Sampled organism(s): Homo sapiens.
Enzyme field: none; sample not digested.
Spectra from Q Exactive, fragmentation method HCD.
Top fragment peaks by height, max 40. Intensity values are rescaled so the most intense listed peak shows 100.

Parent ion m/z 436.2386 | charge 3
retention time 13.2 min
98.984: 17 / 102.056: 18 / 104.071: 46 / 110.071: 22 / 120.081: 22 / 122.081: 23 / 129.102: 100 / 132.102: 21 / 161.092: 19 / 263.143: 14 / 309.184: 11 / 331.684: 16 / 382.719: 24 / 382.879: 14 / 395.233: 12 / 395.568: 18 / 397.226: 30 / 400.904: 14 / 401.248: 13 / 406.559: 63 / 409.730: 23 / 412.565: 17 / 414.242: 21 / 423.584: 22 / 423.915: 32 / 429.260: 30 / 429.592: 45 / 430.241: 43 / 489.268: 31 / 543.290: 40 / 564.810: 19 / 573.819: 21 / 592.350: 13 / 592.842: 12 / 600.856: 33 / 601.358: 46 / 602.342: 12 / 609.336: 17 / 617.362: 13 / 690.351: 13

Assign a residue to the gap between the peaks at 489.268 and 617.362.
Delta = 128.094; match: lysine (K) (residue mass 128.095).

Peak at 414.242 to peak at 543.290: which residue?
Taking the difference yields 129.048, in agreement with glutamate (E), residue mass 129.043.

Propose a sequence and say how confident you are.
REKEFKAKEAA (good)

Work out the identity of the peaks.
430.24	precursor-18^3
543.29	b4
489.27	y5
382.72	y7^2
409.73	b6^2
120.08	imm F
414.24	b3
573.82	b9^2
564.81	b9-18^2
161.09	y2
102.06	imm E
609.34	b10^2
263.14	b4-18^2
690.35	b5
617.36	y6
309.18	y6^2

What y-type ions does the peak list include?
y2, y5, y6 and y7.

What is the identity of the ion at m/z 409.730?
m/z 409.730 = b6^2; the first 6 residues (REKEFK), charge 2+.

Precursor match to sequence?
Expected m/z 436.2420; deviation -7.7 ppm.

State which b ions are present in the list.
b3, b4, b5, b6, b9 and b10.